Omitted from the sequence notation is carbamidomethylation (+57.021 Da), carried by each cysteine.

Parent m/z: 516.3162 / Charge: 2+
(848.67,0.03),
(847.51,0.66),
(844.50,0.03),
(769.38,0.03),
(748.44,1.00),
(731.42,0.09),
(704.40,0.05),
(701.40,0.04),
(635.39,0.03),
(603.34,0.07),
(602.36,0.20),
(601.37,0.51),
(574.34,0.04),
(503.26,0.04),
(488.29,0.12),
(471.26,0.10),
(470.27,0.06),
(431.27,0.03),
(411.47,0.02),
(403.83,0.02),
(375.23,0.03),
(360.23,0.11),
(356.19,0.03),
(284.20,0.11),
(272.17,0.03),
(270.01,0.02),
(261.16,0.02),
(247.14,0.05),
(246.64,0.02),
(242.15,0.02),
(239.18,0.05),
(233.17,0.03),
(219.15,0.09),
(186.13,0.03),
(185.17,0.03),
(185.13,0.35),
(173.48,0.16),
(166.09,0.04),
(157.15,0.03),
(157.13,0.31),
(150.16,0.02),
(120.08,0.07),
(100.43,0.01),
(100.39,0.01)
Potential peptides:
1. ALVFLQNVK, 99%
Mass error: +0.3 ppm; Explained intensity: 79%; From protein: 60S ribosomal protein L17 (rpl17b, B6JX14); Protein positions: 44-52; Protein's organism: Schizosaccharomyces japonicus; Neutral mass: 1030.618 Da
Assigned peaks: 120.08 imm F; 157.13 a2; 185.13 b2; 186.13 b2+i; 219.15 internal-VF-CO; 233.17 internal-FL-CO; 242.15 internal-LQ; 247.14 internal-VF; 261.16 internal-FL; 284.20 b3; 356.19 internal-LQN; 360.23 y3; 431.27 b4; 470.27 y4-H2O; 471.26 y4-NH3; 488.29 y4; 503.26 internal-FLQN; 601.37 y5; 731.42 y6-NH3; 748.44 y6; 847.51 y7

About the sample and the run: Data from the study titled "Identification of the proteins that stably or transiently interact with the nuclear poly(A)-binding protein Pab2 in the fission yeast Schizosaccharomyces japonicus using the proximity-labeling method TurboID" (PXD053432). The specimen is from Schizosaccharomyces japonicus. Conditions of this sample: material: vegetative cells; genotype: Pab2-TurboID fusion; treatment: bait: Pab2-TurboID proximity labeling; extract: streptavidin enrichment of biotinylated proteins. Enzymatic digestion was performed using trypsin. Measured on Orbitrap Fusion (HCD).